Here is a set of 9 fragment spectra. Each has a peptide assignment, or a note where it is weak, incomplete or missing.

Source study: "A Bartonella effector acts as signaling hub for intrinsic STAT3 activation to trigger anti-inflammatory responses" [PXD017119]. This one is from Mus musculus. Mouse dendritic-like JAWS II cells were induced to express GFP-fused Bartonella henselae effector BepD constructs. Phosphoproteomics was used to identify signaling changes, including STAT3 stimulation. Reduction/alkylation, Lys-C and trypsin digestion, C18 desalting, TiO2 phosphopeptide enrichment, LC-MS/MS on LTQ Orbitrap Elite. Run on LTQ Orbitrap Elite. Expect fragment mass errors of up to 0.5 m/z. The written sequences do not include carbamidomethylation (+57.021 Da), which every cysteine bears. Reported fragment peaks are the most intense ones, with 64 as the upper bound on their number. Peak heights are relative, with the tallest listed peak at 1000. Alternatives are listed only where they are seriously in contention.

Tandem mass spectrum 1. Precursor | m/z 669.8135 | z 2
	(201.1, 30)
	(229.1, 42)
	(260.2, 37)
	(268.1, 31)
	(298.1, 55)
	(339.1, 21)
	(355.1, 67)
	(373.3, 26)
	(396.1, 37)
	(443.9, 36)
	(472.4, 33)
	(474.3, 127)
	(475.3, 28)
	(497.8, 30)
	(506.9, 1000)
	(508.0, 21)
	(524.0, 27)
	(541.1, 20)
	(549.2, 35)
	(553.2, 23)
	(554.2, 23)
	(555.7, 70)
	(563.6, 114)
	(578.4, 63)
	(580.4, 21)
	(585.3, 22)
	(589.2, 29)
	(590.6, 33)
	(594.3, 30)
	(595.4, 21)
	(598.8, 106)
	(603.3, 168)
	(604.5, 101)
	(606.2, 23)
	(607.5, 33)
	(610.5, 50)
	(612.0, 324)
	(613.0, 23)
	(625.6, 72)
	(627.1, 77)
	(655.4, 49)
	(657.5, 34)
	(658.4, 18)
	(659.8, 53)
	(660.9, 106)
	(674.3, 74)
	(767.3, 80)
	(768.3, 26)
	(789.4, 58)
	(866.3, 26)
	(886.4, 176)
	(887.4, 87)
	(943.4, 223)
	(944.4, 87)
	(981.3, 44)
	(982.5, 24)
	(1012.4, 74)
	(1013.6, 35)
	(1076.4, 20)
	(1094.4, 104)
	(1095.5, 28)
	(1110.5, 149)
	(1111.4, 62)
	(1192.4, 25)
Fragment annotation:
506.9 y10-H3PO4 2+
612.0 y11 2+
943.4 y9
886.4 y8
603.3 y5
1110.5 y10
474.3 y4
660.9 precursor-H2O 2+
1094.4 b11-H3PO4
887.4 y8 iso1
944.4 y9 iso1
767.3 b8-H3PO4
674.3 y6
1012.4 y10-H3PO4
555.7 y10 2+
355.1 b4-H3PO4
1111.4 y10 iso1
789.4 y7
298.1 b3-H3PO4
981.3 b10-H3PO4
229.1 b2
396.1 b3
260.2 y2
1013.6 y10-H3PO4 iso1
201.1 a2
475.3 y4 iso1
1095.5 b11-H3PO4 iso1
373.3 y3
768.3 b8-H3PO4 iso1
1192.4 b11
585.3 y5-H2O
Best candidate: DLS(ph)GPDAETLLK [very high, 99%]
Mods: phosphorylation on S3
Calculated monoisotopic mass: 1337.6116 Da
Precursor error: +0.6 ppm
Organism: Mus musculus
Order not shown by the fragments: none

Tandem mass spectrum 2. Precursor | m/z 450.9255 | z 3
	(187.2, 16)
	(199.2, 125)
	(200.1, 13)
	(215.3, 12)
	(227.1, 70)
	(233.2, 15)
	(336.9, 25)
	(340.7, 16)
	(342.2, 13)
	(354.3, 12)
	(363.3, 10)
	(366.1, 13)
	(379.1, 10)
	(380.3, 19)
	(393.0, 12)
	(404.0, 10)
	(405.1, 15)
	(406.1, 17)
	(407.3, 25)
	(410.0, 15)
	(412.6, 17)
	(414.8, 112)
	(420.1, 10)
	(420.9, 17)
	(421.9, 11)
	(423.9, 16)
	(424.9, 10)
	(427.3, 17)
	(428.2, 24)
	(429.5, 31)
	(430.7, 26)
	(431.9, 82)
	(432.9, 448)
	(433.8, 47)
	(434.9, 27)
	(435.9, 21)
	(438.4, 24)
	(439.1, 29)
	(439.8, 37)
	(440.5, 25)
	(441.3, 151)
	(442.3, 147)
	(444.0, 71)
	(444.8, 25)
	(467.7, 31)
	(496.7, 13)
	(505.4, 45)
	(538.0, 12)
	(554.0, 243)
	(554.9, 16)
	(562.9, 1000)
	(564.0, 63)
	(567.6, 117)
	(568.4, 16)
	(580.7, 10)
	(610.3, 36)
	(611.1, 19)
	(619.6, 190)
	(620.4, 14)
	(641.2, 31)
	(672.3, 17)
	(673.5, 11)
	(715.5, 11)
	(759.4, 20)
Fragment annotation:
562.9 y9 2+
554.0 b10-H3PO4 2+ or y9-H2O 2+
619.6 y10 2+
199.2 a2
227.1 b2
336.9 y6-H3PO4 2+
Best candidate: LLQIIDT(ph)TLLK [very low, 25%] or LLQIIDTT(ph)LLK [very low, 10%]

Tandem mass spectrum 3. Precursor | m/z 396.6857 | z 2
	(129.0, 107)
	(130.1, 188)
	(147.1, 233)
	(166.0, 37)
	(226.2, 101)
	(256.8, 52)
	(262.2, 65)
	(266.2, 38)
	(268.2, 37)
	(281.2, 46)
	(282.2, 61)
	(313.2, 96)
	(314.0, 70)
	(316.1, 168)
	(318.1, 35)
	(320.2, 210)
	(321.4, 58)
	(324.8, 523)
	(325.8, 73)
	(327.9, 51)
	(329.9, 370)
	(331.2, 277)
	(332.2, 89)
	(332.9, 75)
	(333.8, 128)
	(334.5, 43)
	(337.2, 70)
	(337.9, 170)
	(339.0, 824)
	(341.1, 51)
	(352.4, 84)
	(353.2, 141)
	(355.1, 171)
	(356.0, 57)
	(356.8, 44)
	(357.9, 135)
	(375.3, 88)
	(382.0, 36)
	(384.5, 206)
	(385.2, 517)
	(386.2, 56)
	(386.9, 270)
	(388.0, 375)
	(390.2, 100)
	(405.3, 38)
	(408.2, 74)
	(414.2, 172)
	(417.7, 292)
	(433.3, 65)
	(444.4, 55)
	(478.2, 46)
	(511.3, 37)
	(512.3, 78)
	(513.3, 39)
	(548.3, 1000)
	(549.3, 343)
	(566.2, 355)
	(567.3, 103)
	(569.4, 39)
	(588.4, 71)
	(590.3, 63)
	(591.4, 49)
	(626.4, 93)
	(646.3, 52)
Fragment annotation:
548.3 b7-H3PO4
339.0 b4
388.0 precursor-H2O 2+
147.1 y1
130.1 y1-NH3
129.0 y1-H2O
226.2 y2-H2O
282.2 b3
646.3 b7
341.1 y3
511.3 y5
Best candidate: GGS(ph)GLPPK [low, 45%]

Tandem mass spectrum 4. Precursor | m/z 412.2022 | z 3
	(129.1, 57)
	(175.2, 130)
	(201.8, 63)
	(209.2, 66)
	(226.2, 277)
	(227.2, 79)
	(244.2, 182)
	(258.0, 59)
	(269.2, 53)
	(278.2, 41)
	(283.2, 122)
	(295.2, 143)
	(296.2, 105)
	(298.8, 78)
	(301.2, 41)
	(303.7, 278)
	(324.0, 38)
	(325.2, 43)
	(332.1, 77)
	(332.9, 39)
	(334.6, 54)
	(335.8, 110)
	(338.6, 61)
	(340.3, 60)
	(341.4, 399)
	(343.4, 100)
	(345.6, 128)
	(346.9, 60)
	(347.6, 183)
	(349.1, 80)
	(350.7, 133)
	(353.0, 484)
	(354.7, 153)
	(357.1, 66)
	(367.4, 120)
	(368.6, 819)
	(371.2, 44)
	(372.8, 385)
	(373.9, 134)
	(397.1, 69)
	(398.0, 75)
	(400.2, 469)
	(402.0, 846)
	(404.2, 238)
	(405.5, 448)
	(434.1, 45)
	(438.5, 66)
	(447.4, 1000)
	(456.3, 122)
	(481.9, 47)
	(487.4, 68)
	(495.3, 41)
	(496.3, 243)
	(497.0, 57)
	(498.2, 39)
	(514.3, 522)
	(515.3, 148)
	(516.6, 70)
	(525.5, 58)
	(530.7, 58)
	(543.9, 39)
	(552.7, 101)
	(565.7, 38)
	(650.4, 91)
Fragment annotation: -
Best candidate: unknown

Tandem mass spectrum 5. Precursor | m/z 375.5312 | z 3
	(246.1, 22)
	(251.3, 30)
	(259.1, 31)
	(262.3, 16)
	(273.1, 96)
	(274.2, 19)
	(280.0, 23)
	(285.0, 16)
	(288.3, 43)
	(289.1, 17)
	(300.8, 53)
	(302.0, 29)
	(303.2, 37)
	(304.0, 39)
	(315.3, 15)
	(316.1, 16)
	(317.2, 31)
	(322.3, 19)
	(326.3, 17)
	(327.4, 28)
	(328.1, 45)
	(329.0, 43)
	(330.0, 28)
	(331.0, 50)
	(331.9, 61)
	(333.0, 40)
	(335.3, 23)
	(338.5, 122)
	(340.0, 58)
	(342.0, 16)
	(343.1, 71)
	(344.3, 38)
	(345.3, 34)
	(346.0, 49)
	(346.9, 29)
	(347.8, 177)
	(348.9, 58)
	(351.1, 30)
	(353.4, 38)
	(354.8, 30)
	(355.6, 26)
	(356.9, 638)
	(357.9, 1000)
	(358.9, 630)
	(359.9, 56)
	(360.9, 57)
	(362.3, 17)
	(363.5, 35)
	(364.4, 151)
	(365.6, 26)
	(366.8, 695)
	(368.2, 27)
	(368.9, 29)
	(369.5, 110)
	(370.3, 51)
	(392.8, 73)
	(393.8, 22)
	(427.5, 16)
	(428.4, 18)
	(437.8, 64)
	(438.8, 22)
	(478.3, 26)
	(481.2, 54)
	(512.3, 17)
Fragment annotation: -
Best candidate: no reliable match

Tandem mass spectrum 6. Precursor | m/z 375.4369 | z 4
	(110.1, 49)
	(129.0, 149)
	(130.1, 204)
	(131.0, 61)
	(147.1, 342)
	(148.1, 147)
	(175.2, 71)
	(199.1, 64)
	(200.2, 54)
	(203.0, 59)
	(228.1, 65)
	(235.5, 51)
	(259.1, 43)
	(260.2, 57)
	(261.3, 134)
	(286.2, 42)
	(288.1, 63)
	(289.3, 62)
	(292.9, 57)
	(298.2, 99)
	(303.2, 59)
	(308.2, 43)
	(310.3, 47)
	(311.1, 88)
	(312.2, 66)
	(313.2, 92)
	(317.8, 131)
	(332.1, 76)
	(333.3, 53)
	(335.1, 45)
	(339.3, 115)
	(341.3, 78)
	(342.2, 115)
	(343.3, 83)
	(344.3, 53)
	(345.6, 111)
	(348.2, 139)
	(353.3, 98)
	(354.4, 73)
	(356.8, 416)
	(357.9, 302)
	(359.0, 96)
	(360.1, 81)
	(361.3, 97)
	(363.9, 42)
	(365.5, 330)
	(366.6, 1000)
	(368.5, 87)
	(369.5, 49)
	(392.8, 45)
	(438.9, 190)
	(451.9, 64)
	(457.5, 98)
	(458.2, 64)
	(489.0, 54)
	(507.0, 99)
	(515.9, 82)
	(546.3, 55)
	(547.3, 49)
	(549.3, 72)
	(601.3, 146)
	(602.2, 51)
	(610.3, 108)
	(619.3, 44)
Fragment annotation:
356.8 y7-H3PO4 2+
147.1 y1
130.1 y1-NH3
129.0 y1-H2O
261.3 b2
339.3 y3-H2O
345.6 b6 2+
457.5 y9-H3PO4 2+
313.2 y5 2+
260.2 y2
Best candidate: IFLNNSNATS(ph)PIK [moderate, 65%] or IFLNNS(ph)NATSPIK [very low, 20%] or IFLNNSNAT(ph)SPIK [very low, 10%]

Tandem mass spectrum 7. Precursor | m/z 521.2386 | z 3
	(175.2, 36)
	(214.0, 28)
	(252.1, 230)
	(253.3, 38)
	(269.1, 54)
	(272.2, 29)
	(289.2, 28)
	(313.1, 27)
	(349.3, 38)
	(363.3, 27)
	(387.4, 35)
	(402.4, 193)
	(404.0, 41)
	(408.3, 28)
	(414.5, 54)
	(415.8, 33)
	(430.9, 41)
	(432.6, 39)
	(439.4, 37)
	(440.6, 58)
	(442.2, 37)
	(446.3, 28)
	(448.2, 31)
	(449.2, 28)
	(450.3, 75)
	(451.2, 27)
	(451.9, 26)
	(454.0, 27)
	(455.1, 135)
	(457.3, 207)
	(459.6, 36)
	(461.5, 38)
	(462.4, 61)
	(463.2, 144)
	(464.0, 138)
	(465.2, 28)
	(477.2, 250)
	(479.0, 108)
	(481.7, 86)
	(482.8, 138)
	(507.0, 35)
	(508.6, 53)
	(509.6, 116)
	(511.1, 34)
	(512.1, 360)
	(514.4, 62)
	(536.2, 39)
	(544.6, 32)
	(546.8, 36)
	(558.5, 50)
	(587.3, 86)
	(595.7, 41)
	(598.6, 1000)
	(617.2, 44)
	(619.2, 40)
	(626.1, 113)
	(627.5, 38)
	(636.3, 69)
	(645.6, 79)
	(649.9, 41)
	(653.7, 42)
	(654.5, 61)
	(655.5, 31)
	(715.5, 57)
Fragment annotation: -
Best candidate: no reliable match

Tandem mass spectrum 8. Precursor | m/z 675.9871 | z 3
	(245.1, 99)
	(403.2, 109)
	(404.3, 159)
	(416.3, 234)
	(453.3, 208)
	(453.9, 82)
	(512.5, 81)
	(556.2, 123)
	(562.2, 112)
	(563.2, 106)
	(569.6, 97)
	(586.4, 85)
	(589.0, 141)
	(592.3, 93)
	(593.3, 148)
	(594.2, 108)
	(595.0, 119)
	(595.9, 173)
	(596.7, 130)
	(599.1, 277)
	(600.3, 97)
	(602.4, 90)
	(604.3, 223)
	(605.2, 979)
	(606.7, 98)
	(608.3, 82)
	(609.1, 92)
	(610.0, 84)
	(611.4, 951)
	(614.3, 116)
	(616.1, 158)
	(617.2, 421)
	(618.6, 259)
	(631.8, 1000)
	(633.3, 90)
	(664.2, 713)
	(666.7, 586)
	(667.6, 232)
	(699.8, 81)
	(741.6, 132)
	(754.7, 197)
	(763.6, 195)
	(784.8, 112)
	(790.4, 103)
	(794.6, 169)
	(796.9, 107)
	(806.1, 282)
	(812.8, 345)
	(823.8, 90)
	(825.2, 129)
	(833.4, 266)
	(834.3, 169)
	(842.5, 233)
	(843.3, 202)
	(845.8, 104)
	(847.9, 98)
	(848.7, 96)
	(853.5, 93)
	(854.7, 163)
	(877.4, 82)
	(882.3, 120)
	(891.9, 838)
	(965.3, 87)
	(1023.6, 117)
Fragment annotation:
611.4 b6-NH3 or y17-H3PO4 3+
891.9 y16 2+ or b17-H3PO4 2+
812.8 y14 2+
806.1 b14 2+
416.3 y4
854.7 b15 2+
403.2 b4
790.4 y7-H2O
245.1 b2
847.9 y15 2+
853.5 b8
965.3 y17 2+
512.5 b10-H3PO4 2+
699.8 y12 2+
Best candidate: PFSAPKPQTS(ph)PS(ph)PKPATK [moderate, 70%] or PFSAPKPQT(ph)SPS(ph)PKPATK [very low, 20%]
Organism: Mus musculus

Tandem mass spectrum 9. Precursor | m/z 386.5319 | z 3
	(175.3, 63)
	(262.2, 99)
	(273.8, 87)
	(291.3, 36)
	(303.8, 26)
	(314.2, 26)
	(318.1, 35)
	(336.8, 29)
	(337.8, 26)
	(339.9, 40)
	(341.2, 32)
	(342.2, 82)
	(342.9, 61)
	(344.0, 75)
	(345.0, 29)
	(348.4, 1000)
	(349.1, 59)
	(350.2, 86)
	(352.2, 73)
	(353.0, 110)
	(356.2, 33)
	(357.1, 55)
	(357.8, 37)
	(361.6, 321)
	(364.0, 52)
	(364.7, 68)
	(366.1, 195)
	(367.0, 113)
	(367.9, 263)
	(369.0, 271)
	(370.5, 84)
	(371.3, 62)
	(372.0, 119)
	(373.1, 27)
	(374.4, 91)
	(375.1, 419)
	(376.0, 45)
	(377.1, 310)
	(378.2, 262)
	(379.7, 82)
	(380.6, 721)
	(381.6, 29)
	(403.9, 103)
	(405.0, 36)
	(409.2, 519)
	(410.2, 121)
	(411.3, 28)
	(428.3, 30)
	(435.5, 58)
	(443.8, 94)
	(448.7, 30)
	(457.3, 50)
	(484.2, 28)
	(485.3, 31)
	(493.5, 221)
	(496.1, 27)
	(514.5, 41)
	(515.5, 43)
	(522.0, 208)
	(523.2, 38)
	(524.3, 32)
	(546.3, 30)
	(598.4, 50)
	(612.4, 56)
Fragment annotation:
380.6 precursor-H2O 3+
409.2 b4
375.1 y6 2+
410.2 b4 iso1
Best candidate: AGLS(ph)ARSLFR [low, 50%] or AGLSARS(ph)LFR [very low, 5%]